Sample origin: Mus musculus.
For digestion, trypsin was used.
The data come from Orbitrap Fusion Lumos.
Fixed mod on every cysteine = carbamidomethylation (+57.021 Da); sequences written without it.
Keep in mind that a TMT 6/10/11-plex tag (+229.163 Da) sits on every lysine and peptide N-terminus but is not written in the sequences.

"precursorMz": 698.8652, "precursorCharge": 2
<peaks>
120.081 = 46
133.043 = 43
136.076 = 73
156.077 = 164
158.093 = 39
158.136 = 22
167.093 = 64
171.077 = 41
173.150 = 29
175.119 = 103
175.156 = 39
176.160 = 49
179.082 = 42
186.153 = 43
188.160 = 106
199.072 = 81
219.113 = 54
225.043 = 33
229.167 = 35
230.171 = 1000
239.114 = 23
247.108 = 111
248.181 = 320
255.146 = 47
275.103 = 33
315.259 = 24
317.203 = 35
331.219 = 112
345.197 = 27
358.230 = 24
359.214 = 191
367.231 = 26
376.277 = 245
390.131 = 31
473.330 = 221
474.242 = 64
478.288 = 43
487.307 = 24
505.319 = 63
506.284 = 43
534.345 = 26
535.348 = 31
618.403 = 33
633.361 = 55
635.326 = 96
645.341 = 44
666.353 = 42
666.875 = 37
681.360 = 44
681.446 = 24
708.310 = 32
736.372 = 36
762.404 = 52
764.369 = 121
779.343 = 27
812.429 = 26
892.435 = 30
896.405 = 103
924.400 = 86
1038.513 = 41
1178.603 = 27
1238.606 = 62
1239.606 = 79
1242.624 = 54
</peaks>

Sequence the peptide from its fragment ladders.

The precursor's neutral mass is 1395.716 Da, given m/z 698.8652 and charge 2+.

y series read C-terminus first; origin at water plus a proton (19.018):
y1 376.277: +357.259 = K(+229.16)
y2 473.330: +97.053 = P
y3 633.361: +160.031 = C(+57.02)
y4 762.404: +129.043 = E
y6 1038.513: +276.109 = perhaps E + F (order unknown)
Last y -> MH+ (whole peptide): 358.21 = E with the terminal +229.16

b ladder (N-terminus first), start = proton (1.007):
b1 359.214: +358.207 = E with the terminal +229.16
b2 506.284: +147.070 = F
b3 635.326: +129.042 = E
b4 764.369: +129.043 = E
b5 924.400: +160.031 = C(+57.02)
Beyond the last b ion, up to the whole peptide (MH+, less water): 454.31 = perhaps K(+229.16) + P (order unknown)

For the matched peptide, EFEECPK, the calculated mass is 1395.711 Da.

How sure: very strong, 99%
Fragment ions: 376.28 = y1, 473.33 = y2, 633.36 = y3, 762.40 = y4, 1038.51 = y6, 359.21 = b1, 506.28 = b2, 635.33 = b3, 764.37 = b4, 924.40 = b5, 331.22 = a1, 478.29 = a2, 736.37 = a4, 896.41 = a5, 120.08 = F immonium, 133.04 = C(cam) immonium, 230.17 = intact tag